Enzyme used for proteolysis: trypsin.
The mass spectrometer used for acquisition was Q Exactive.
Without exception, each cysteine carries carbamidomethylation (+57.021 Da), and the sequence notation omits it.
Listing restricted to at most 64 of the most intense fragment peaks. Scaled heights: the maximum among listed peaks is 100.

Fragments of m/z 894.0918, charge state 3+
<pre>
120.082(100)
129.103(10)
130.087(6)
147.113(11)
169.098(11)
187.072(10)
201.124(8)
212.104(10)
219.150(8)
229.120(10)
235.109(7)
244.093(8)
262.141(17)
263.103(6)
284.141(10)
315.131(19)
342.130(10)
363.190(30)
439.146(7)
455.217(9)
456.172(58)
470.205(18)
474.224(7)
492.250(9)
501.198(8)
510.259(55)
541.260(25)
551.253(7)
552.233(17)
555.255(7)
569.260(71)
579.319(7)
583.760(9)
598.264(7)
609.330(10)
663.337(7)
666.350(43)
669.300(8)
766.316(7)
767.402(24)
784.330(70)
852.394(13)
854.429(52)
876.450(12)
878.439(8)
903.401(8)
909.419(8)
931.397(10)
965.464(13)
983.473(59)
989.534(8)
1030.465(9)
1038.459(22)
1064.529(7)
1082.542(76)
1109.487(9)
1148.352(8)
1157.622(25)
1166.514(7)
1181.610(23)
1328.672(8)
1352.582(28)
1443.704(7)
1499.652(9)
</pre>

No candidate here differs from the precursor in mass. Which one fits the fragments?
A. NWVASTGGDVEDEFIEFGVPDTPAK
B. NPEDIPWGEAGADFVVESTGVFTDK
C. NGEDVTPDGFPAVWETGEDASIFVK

B, i.e. NPEDIPWGEAGADFVVESTGVFTDK.

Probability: 99%
Ions assigned:
F immonium	120.08
y1-H2O	129.10
y1-NH3	130.09
y1	147.11
internal GE	187.07
internal DI-CO	201.12
b2	212.10
internal DI	229.12
internal DF-CO	235.11
internal GAD	244.09
y2	262.14
internal DF	263.10
internal PW	284.14
internal GEAG	315.13
internal PED	342.13
y3	363.19
b4-NH3	439.15
internal PEDI	455.22
b4	456.17
internal PWGE	470.21
y4-H2O	492.25
y4	510.26
b5-H2O	551.25
b5-NH3	552.23
b5	569.26
internal PWGEAG	598.26
y5	609.33
y6	666.35
y7	767.40
b7	852.39
y8	854.43
b8	909.42
y9-H2O	965.46
y9	983.47
b9	1038.46
y10-H2O	1064.53
y10	1082.54
b10	1109.49
b11	1166.51
y11	1181.61
y12	1328.67
b13	1352.58
y13	1443.70
b14	1499.65